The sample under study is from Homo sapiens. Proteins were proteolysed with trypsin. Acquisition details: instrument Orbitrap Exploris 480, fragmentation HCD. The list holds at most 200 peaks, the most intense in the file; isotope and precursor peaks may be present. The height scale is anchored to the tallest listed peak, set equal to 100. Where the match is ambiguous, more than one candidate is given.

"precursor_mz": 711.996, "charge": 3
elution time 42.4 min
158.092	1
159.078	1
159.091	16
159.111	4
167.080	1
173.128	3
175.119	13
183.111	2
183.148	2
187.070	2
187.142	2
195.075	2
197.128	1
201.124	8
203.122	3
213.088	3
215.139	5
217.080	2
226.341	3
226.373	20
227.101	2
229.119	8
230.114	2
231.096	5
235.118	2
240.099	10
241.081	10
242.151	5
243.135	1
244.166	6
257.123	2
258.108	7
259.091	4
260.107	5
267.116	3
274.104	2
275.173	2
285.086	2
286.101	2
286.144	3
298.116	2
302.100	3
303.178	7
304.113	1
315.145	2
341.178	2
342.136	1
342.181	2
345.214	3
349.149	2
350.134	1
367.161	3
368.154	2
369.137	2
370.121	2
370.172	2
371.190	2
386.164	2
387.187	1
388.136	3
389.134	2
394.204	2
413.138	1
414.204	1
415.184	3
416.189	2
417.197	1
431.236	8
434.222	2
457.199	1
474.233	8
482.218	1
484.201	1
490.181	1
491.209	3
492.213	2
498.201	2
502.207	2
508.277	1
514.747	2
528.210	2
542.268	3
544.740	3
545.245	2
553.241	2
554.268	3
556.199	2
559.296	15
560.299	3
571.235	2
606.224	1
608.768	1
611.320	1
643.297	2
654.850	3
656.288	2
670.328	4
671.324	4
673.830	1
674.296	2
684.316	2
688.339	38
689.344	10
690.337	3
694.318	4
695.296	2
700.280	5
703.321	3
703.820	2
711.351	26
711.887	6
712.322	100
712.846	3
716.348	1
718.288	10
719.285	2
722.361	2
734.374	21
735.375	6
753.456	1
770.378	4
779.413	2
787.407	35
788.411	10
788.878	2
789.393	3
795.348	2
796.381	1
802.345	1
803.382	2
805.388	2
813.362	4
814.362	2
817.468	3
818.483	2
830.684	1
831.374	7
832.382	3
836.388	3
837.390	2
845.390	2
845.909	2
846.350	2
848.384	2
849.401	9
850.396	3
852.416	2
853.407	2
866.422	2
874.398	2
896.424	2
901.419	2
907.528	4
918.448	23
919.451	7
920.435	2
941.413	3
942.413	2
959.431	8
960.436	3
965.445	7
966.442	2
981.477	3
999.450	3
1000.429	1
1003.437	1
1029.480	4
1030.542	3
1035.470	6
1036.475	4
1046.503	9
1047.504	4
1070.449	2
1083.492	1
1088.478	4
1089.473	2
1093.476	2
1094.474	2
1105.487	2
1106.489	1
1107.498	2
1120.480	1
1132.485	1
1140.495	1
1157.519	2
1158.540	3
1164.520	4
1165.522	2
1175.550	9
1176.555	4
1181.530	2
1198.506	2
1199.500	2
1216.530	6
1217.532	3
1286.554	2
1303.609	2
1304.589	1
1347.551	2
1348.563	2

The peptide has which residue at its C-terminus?
R, arginine.

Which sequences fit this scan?
LDGESSELQEQMVEQQQR [0.99]

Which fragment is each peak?
- y1, 175.119
- y2, 303.178
- y3, 431.236
- y4, 559.296
- y5, 688.339
- y6, 787.407
- y6++, 394.204
- y7, 918.448
- y8, 1046.503
- y9, 1175.550
- y10, 1303.609
- b2, 229.119
- b4, 415.184
- b7, 718.288
- b8, 831.374
- b9, 959.431
- b10, 1088.478
- b11, 1216.530
- y1-NH3, 158.092
- y4-NH3, 542.268
- y5-H2O, 670.328
- y6-NH3, 770.378
- y7-NH3, 901.419
- y8-NH3, 1029.480
- y8-H2O++, 514.747
- y10-H2O++, 643.297
- b5-H2O, 484.201
- b6-H2O, 571.235
- b7-H2O, 700.280
- b8-H2O, 813.362
- b9-H2O, 941.413
- a2, 201.124
- a4, 387.187
- a8, 803.382
- int GE-CO, 159.078
- int GE, 187.070
- int EL-CO, 215.139
- int ES, 217.080
- int QE-CO, 230.114
- int QE-H2O, 240.099
- int LQ, 242.151
- int EL, 243.135
- int QQ, 257.123
- int QE, 258.108
- int QM, 260.107
- int GES, 274.104
- int ESS-H2O, 286.101
- int DGE, 302.100
- int ESS, 304.113
- int SSEL, 417.197
- b4 iso1, 416.189
- y4 iso1, 560.299
- y5 iso1, 689.344
- b7 iso1, 719.285
- y6 iso1, 788.411
- b8-H2O iso1, 814.362
- b8 iso1, 832.382
- y7 iso1, 919.451
- b9-H2O iso1, 942.413
- b9 iso1, 960.436
- y8 iso1, 1047.504
- b10 iso1, 1089.473
- y9 iso1, 1176.555
- b11 iso1, 1217.532

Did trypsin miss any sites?
There are none.

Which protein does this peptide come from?
Myosin-14 (MYH14, Q7Z406), residues 1077 to 1094.

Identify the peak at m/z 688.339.
m/z 688.339, ion y5, the last 5 residues (EQQQR), charge 1+.